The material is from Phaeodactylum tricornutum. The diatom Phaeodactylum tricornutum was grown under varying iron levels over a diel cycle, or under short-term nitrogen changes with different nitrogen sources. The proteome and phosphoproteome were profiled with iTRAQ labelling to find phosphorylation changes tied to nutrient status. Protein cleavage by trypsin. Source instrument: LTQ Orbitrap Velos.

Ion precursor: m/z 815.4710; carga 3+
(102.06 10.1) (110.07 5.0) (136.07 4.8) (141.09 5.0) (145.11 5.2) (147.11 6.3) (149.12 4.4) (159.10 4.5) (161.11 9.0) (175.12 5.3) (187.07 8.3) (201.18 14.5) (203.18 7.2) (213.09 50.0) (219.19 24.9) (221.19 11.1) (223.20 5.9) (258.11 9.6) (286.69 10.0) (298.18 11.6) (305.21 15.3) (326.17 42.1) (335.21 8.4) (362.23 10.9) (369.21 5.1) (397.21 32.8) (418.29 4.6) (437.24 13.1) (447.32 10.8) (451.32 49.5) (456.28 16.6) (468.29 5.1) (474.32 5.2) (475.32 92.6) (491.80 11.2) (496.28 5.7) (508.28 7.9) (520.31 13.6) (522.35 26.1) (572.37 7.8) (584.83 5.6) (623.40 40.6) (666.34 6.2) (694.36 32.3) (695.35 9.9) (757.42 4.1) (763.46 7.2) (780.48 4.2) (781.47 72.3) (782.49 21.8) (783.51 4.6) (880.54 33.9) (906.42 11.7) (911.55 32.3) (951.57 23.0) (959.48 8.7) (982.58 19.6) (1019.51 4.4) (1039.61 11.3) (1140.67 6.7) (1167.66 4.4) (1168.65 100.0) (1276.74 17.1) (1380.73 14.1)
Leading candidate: [iTRAQ8plex]-GLPPLEAGEPDLAVSATAK[iTRAQ8plex], 0.99
Mods: an iTRAQ 8-plex tag on the N-terminus and an iTRAQ 8-plex tag on K19 | Calculated mass: 2443.3784 Da | Matched intensity: 68% | Backbone bonds with an ion: 14 of 18 | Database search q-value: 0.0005 | Species: Phaeodactylum tricornutum | Precursor neutral mass: 2443.391 Da | Stretches of unproven order: P4-E6, P10-D11, S15-A16
Annotated peaks: 102.06 (imm E), 187.07 (int(GE)), 213.09 (int(PD)), 258.11 (int(EAG)), 326.17 (int(PDL)), 362.23 (b1), 397.21 (int(PDLA)), 437.24 (int(PPLE)), 447.32 (a2), 451.32 (y1), 475.32 (b2), 508.28 (int(PPLEA)), 522.35 (y2), 572.37 (b3), 623.40 (y3), 763.46 (y5-H2O), 781.47 (y5), 880.54 (y6), 911.55 (b6), 951.57 (y7), 982.58 (b7), 1039.61 (b8), 1168.65 (b9), 1276.74 (y10), 1380.73 (b11)